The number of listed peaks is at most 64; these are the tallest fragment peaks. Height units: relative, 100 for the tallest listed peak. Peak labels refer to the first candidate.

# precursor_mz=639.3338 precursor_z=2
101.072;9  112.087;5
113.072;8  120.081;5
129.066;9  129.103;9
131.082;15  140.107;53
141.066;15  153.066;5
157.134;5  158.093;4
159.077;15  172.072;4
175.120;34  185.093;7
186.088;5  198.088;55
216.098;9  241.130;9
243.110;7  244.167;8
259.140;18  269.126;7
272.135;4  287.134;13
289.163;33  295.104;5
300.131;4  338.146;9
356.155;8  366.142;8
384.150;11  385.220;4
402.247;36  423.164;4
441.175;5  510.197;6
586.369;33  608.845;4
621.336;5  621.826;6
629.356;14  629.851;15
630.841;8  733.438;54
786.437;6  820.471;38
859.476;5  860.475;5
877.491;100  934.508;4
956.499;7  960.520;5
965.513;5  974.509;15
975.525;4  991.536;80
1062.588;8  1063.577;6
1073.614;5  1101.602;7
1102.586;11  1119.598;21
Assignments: y1 +R (175.120) | y2 +N (289.163) | y3 +L (402.247) | y4 +K[+56.0262] (586.369) | y5 +F (733.438) | y6 +S (820.471) | y7 +G (877.491) | y8 +N (991.536) | y10 +GA (1119.598) | b2 +GT (159.077) | b3 +G (216.098) | b4 +A (287.134) | y1-17 (158.093) | y2-17 (272.135) | y3-17 (385.220) | y7-18 (859.476) | y8-17 (974.509) | b2-18 (141.066) | b3-18 (198.088) | b4-18 (269.126) | b5-17 (384.150) | b6-17 (441.175) | a2 (131.082) | a4 (259.140) | int GA-28 (101.072) | int GA (129.066) | int NG (172.072) | int AN (186.088) | int GAN (243.110) | int GANG (300.131) | imm(R-17) (112.087) | imm(F) (120.081) | y7-18 isotope (860.475)
Match: GTGANGSFK[+56.0262]LNR (90%)
Mass error: +0.5 ppm; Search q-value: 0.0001; Organism: Homo sapiens; Order not shown by the fragments: G1-T2

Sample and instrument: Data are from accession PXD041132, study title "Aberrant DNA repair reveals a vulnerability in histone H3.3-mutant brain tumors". Sampled organism(s): Homo sapiens. Experimental condition: strain: U2OS; material: cells (histone gel bands from total extract). Protein digestion was performed with trypsin. Instrument: Q Exactive HF, HCD.